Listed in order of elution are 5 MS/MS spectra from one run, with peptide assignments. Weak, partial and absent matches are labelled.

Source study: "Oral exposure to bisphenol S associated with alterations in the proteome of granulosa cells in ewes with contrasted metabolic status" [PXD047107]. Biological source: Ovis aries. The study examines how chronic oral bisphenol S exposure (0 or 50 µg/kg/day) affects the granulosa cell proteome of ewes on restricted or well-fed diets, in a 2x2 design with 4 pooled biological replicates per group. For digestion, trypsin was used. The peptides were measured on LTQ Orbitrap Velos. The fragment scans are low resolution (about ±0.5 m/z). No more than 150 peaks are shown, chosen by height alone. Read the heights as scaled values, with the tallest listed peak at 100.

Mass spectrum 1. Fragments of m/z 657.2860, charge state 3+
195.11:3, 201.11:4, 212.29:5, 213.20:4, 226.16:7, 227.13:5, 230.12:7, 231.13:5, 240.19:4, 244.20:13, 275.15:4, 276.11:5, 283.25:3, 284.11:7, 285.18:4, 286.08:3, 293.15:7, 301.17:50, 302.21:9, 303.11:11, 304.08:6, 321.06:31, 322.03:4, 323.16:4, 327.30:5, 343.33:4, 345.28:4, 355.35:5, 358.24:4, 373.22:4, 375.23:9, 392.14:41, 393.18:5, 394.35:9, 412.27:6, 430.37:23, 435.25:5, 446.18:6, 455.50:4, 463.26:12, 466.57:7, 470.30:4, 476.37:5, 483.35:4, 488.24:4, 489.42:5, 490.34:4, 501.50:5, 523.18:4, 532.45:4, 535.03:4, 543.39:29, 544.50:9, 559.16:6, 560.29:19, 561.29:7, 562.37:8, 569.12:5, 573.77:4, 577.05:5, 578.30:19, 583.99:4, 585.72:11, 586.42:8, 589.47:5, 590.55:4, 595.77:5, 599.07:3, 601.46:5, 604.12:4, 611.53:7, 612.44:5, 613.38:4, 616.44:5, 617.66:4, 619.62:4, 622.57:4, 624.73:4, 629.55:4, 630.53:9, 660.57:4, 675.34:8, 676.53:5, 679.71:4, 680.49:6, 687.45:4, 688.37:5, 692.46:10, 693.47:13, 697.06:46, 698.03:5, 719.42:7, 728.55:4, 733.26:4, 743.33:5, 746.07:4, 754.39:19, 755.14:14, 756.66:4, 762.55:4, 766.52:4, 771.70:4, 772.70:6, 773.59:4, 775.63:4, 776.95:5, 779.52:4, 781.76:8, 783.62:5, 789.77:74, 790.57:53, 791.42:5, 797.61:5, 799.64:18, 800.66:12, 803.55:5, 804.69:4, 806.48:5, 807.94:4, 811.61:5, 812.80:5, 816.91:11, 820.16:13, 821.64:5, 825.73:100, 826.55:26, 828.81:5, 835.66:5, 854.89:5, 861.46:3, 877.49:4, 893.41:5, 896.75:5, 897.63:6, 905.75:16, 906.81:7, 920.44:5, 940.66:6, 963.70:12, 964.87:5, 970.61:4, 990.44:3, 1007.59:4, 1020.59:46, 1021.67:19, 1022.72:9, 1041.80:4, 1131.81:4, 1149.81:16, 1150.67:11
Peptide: C(cam)C(cam)AADDKEGC(pam)FVLEGPK
Assignment confidence: 0.70
Other possibilities: none close
Marked peaks: {"244.20": "y2", "301.17": "y3", "303.11": "b2-H2O", "321.06": "b2", "392.14": "b3", "393.18": "b3 13C", "430.37": "y4", "463.26": "b4", "543.39": "y5", "544.50": "y5 13C", "560.29": "b5-H2O", "561.29": "b5-H2O 13C", "578.30": "b5", "630.53": "y11-H2O++", "675.34": "b6-H2O", "676.53": "b6-H2O 13C", "693.47": "b6", "697.06": "y12++", "754.39": "y13++", "789.77": "y7 or y14++", "825.73": "y15++", "905.75": "y16++", "963.70": "y8", "964.87": "y8 13C", "1020.59": "y9", "1021.67": "y9 13C", "1149.81": "y10", "1150.67": "y10 13C"}

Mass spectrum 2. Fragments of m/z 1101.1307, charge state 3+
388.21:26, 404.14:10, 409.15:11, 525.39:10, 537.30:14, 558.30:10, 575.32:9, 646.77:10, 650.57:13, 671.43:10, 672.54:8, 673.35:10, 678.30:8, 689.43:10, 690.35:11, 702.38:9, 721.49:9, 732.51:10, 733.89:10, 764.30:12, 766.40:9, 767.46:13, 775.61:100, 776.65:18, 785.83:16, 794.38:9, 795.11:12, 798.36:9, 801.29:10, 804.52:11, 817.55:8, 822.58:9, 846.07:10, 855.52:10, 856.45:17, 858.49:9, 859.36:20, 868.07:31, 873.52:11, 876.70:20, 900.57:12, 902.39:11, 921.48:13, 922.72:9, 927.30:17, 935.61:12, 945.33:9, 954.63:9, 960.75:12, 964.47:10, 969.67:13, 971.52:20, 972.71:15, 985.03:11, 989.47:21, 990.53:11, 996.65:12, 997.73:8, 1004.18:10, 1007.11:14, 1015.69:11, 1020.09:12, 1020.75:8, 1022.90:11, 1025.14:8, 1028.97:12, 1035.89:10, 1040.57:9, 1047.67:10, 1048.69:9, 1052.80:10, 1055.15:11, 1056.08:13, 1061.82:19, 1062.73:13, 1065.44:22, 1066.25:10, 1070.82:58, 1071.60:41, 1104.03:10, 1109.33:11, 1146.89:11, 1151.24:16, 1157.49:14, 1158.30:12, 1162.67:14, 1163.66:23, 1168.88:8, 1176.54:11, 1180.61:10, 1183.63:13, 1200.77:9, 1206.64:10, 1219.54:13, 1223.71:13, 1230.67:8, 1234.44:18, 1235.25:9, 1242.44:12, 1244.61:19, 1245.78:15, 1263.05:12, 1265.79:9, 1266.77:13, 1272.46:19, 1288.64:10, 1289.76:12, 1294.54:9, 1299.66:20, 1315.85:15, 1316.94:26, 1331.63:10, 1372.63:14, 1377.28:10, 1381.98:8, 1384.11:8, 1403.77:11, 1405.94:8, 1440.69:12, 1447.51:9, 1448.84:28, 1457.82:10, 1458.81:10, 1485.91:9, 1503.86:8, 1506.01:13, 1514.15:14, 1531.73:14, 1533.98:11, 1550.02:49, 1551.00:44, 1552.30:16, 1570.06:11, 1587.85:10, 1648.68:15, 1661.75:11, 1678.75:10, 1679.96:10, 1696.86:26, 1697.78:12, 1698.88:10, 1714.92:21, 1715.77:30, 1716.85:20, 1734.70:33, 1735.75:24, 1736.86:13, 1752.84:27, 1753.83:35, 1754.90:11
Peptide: EYEATLEDC(cam)C(cam)AKEDPHAC(cam)YATVFDKLK, carrying a calcium ion in place of two protons (+37.947 Da) at an undetermined site
Assignment confidence: 0.40
Other possibilities: none close
Marked peaks: {"650.57": "y5", "775.61": "y13++", "856.45": "b7-H2O", "868.07": "b14-H2O++", "971.52": "b8-H2O", "972.71": "b8-H2O 13C", "989.47": "b8", "990.53": "b8 13C", "1020.75": "b17-H2O++", "1157.49": "y19++", "1244.61": "y10", "1245.78": "y10 13C", "1315.85": "y11", "1457.82": "b24++", "1550.02": "y13", "1551.00": "y13 13C", "1734.70": "b14-H2O", "1735.75": "b14-H2O 13C", "1752.84": "b14", "1753.83": "b14 13C"}

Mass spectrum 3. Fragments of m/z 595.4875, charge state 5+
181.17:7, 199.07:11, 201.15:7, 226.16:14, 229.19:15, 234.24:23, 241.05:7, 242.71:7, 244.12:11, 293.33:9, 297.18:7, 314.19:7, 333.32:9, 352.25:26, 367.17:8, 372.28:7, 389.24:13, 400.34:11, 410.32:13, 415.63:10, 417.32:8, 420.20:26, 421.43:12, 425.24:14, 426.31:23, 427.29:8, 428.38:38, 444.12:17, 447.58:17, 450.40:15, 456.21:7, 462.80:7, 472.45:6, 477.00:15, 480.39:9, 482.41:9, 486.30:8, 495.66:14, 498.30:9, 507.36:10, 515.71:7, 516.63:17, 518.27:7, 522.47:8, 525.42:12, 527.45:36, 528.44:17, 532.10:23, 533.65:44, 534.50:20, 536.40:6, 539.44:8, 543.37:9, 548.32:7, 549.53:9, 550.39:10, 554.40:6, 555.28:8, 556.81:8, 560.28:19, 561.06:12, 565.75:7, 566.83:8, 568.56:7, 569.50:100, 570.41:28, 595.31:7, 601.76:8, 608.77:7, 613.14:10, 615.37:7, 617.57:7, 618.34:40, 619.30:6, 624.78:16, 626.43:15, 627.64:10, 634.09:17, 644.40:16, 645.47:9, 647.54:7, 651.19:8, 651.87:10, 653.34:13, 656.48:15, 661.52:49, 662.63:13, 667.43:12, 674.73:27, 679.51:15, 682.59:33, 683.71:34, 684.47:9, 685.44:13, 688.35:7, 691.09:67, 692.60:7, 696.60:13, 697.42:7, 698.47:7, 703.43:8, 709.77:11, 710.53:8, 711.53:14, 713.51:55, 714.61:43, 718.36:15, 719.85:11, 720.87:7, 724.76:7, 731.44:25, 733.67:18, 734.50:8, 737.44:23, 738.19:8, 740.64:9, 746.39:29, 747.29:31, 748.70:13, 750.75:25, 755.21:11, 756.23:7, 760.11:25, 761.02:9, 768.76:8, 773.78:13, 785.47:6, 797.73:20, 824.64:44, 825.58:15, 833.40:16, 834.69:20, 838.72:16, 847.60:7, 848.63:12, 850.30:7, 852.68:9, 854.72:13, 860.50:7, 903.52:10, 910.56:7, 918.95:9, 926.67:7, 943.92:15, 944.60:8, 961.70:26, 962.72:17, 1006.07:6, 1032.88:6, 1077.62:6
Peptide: unassigned

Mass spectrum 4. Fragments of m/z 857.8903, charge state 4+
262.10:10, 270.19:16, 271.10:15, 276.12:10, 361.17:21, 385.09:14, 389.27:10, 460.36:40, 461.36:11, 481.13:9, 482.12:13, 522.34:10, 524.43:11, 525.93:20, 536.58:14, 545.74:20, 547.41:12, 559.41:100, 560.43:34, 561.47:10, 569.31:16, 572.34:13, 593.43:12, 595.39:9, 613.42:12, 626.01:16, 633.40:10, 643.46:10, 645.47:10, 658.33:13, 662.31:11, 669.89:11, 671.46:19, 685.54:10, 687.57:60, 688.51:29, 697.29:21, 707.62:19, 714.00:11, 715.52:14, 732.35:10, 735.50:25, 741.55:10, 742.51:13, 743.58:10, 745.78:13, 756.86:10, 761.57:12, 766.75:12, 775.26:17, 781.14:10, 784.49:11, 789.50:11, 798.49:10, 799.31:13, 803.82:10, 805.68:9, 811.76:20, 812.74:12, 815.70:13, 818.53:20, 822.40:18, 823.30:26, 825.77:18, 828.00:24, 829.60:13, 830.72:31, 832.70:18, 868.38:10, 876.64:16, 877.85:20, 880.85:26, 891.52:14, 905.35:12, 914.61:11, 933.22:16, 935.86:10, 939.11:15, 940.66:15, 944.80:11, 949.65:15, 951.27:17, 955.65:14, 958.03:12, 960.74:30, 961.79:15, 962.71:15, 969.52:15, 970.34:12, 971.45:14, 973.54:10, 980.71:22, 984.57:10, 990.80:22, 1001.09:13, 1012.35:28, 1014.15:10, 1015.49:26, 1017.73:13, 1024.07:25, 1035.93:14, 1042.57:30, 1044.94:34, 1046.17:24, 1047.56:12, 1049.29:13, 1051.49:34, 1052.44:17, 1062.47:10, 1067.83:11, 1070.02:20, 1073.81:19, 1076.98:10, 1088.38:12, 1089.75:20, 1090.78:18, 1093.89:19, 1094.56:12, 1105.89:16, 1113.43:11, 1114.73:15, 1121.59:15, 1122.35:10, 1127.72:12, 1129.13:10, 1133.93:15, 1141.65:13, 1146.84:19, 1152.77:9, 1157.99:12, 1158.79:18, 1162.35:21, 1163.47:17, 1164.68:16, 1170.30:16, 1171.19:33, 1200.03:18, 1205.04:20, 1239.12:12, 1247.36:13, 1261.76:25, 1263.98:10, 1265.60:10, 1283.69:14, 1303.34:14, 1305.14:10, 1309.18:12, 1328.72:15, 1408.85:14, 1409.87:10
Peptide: TC(cam)VADESHAGC(cam)DKSLHTLFGDELC(cam)KVATLR with a potassium ion in place of a proton (+37.956 Da) (unlocalised)
Assignment confidence: 0.90
Other possibilities: none close
Marked peaks: {"262.10": "b2", "361.17": "b3", "389.27": "y3", "460.36": "y4", "461.36": "y4 13C", "559.41": "y5", "560.43": "y5 13C", "671.46": "b12++", "687.57": "y6", "688.51": "y6 13C", "980.71": "y17++", "1044.94": "y18++", "1089.75": "y9", "1261.76": "y11", "1408.85": "y12", "1409.87": "y12 13C"}

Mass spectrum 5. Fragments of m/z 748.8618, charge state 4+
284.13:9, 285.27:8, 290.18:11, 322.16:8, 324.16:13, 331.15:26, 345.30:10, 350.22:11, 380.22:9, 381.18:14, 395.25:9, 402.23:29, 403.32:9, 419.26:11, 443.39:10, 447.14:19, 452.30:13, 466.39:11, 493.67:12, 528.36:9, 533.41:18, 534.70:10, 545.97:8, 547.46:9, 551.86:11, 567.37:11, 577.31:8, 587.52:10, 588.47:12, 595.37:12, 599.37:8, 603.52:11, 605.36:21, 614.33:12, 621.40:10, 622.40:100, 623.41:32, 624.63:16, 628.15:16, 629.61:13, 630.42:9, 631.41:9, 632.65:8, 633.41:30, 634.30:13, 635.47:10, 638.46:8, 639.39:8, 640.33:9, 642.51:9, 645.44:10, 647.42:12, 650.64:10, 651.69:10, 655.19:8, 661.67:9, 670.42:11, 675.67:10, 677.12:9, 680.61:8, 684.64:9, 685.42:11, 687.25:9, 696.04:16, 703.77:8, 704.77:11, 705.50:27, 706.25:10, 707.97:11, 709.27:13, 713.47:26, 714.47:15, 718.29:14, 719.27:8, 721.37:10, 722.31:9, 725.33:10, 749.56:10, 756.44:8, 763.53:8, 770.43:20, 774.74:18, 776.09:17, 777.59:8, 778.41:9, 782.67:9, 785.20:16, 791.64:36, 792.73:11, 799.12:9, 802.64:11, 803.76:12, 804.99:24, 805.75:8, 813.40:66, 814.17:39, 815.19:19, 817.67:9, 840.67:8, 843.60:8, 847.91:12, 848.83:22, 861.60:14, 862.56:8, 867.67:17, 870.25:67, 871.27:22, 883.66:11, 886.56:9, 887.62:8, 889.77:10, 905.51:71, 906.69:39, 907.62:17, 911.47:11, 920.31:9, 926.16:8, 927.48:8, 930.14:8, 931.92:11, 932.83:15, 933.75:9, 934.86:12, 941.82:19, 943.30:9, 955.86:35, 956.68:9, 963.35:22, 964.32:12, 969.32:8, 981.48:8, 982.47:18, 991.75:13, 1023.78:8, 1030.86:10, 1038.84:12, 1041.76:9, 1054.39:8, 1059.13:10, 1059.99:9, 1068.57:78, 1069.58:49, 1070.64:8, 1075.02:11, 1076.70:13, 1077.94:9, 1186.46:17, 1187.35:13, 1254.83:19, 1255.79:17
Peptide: unassigned